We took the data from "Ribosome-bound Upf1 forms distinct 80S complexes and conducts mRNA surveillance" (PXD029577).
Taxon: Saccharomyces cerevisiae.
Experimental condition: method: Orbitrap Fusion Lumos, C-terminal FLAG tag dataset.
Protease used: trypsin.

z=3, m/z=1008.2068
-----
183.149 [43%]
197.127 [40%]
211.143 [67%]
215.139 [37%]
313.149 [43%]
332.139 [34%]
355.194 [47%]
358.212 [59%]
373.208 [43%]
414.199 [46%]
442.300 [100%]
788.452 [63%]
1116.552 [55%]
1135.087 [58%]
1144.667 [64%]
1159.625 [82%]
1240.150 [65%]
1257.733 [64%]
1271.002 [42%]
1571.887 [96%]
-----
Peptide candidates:
  SAITATPLFAEDAYSNLLDKLTASSPVVK (about even)
Annotation: y4+ 442.300, y8+ 788.452, y11+ 1144.667, y12+ 1257.733, y15+ 1571.887, b4+ 373.208, b4-H2O+ 355.194, internal PL-CO 183.149, internal PV 197.127, internal PL 211.143, internal IT 215.139, internal PLF 358.212